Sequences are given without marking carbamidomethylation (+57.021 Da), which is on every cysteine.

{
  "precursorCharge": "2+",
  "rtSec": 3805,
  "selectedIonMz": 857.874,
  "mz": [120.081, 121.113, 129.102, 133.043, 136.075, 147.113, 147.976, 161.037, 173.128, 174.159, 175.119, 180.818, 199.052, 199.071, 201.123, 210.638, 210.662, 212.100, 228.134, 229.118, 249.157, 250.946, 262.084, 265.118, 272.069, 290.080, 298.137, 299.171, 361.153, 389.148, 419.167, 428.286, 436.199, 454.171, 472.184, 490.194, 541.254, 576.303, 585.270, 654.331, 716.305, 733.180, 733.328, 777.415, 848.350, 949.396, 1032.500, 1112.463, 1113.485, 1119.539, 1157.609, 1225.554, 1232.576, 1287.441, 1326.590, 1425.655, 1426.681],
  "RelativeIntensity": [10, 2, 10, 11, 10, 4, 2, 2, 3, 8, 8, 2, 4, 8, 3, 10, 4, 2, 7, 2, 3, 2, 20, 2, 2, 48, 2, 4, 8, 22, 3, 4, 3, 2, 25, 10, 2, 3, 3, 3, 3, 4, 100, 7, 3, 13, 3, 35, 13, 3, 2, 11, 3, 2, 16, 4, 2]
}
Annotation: 175.119 y1 +R, 436.199 y3 +CT, 733.328 y6 +PAE, 848.350 y7 +D, 949.396 y8 +T, 1112.463 y9 +Y, 1225.554 y10 +I, 1326.590 y11 +T, 1425.655 y12 +V, 290.080 b2 +CE, 389.148 b3 +V, 490.194 b4 +T, 419.167 y3-NH3, 716.305 y6-NH3, 272.069 b2-H2O, 472.184 b4-H2O, 585.270 b5-H2O, 133.043 a1, 262.084 a2, 361.153 a3, 173.128 int. VT-CO, 201.123 int. VT, 229.118 int. EV, 265.118 int. YT, 298.137 int. PAE, 136.075 immonium Y, 1426.681 y12 iso1
Candidate sequences:
1. CEVTIYTDPAECTR (0.99)
Chemical formula: C70H111N19O27S2 | Calculated monoisotopic mass: 1713.7338 Da | Bonds covered: 9 of 13

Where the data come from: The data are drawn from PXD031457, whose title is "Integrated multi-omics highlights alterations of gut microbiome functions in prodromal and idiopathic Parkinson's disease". Conditions of this sample: organism: human gut metagenome; material: feces. Digestion: trypsin. Data were collected on Q Exactive HF.